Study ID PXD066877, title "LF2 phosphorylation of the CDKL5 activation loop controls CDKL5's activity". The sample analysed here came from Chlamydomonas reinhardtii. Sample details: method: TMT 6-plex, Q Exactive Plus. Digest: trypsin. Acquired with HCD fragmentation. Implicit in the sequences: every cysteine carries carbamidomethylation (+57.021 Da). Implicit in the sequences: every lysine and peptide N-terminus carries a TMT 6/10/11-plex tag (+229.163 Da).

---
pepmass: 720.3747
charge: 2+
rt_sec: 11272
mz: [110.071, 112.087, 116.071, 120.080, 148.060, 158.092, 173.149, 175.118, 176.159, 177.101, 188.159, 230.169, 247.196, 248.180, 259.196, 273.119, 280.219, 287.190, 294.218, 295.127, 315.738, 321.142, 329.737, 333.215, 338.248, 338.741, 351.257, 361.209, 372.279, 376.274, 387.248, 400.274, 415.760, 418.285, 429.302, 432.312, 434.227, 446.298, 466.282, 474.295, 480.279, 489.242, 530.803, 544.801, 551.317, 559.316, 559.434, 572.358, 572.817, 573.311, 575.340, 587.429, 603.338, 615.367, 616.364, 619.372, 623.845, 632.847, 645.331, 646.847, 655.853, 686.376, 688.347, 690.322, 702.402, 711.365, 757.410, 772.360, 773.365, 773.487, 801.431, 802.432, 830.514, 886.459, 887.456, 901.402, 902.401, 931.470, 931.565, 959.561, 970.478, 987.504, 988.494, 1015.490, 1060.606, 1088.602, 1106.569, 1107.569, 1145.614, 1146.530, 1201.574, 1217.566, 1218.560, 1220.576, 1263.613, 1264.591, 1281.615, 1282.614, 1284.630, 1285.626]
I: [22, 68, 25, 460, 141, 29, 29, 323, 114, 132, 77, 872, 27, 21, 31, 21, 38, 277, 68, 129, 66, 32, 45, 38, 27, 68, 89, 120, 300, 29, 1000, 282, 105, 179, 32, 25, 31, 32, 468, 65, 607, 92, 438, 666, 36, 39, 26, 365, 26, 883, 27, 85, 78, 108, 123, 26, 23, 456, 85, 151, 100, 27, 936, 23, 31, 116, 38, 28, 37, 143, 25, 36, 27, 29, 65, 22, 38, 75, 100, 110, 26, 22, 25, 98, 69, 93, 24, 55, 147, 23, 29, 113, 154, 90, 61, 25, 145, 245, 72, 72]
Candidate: KADGEEGFE
Confidence in the match: 98%
Lower-ranked matches: -
Elemental formula: C57[13C]8H100N12[15N]2O22
Calculated mass: 1438.7346 Da
Precursor mass error: +0.2 ppm
Explained intensity: 35%
Cleavages seen: 7 of 8
Protein match: NAD-dependent epimerase/dehydratase domain-containing protein (CHLRE_01g019250v5, A8HPS2)
Neutral mass: 1438.735 Da
Fragment matches:
F immonium	120.080
y1	148.060
tag ion	230.169
y2	295.127
b4 2+	415.760
b5 2+	480.279
b6 2+	544.801
a1	559.434
b7 2+	573.311
b1	587.429
b8 2+	646.847
prec-H2O 2+	711.365
b3	773.487
b4	830.514
b5	959.561
a6	1060.606
b6	1088.602
b7	1145.614